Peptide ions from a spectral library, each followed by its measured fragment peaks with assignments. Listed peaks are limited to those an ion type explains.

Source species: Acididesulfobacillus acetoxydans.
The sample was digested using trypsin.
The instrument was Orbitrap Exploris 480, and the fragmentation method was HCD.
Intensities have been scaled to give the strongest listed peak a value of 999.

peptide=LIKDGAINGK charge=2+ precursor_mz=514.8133
129.103(971) "y1-H2O"
147.114(83) "y1"
199.182(762) "a2"
204.136(97) "y2"
227.178(95) "b2"
244.096(51) "int DGA"
318.178(150) "y3"
393.211(158) "y8-NH3++"
401.727(721) "y8++"
414.233(43) "y4-NH3"
431.264(64) "y4"
458.271(164) "y9++"
470.303(55) "b4"
485.275(119) "y5-NH3"
559.322(258) "y6"
657.329(68) "y7-NH3"
674.350(682) "y7"
784.438(64) "y8-H2O"
785.421(107) "y8-NH3"
802.446(999) "y8"
915.531(84) "y9"
Match confidence: almost certain, 99%

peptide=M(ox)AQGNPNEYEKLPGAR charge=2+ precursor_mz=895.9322
101.071(71) "Imm-Q"
175.120(122) "y1"
191.086(111) "a2"
219.079(80) "b2"
300.130(91) "int QGN"
347.141(127) "b3"
400.231(660) "y4"
513.318(186) "y5"
518.208(199) "b5"
637.328(150) "y11++"
641.415(141) "y6"
722.858(108) "y13++"
770.454(72) "y7"
778.387(194) "y14-NH3++"
786.896(209) "y14++"
863.939(660) "precursor-CH4SO++"
887.405(101) "precursor-NH3++"
933.524(127) "y8"
1062.569(105) "y9"
1273.661(999) "y11"
1391.614(123) "b12"
1444.743(221) "y13"
Match confidence: almost certain, 99%